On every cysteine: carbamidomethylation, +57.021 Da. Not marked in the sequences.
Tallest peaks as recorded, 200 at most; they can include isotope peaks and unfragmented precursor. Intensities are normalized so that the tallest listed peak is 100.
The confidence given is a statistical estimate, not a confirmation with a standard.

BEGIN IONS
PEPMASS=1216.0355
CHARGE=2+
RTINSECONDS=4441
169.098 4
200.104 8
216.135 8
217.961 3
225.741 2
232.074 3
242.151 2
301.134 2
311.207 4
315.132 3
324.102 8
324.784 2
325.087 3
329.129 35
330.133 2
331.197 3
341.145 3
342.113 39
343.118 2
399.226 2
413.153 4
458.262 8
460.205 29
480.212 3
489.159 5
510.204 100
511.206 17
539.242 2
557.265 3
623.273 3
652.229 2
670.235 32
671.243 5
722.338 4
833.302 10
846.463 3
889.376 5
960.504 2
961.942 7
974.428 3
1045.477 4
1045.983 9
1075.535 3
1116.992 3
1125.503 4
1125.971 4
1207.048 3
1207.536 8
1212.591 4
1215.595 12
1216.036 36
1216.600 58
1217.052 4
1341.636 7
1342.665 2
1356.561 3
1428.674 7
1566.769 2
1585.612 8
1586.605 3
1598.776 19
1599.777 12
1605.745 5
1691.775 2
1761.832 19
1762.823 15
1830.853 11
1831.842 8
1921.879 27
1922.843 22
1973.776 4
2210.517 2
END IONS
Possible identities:
* SKLESTTVNDHESGIYCPACY (0.99)
Mods: only the fixed ones | Chemical formula: C102H155N27O38S2 | Precursor error: +4.0 ppm | Matched intensity: 68% | Bond coverage: 14 of 20 | Species: Nematostella vectensis | Neutral mass: 2430.056 Da | Specificity: one end was not made by the enzyme | Order taken from the database: S1-K2, L3-E4, S5-V8, G14-I15
Identified fragments: 169.098 internal PA, 216.135 b2+, 232.074 internal AC, 311.207 b3-H2O+, 324.102 y2-H2O+, 329.129 internal CPA, 330.133 internal CPA 13C, 342.113 y2+, 343.118 y2+ 13C, 413.153 y3+, 458.262 b4+, 489.159 internal CPAC, 510.204 y4+, 511.206 y4+ 13C, 670.235 y5+, 671.243 y5+ 13C, 833.302 y6+, 846.463 b8+, 960.504 b9+, 1045.477 b19++, 1045.983 b19++ 13C, 1075.535 b10+, 1116.992 b20-NH3++, 1125.503 b20++, 1207.048 parent-H2O++, 1207.536 parent-NH3++, 1212.591 b11+, 1216.036 parent++, 1341.636 b12+, 1356.561 y11+, 1428.674 b13+, 1585.612 y13+, 1586.605 y13+ 13C, 1598.776 b15+, 1599.777 b15+ 13C, 1761.832 b16+, 1762.823 b16+ 13C, 1921.879 b17+, 1973.776 y17+

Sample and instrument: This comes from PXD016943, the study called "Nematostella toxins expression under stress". The origin of the sample is Nematostella vectensis. Sample conditions: material: whole polyps (3 females pooled); strain: North Carolina population; treatment: control (20 °C, normal conditions). The sample was digested using trypsin. Recorded with HCD fragmentation (instrument: Q Exactive).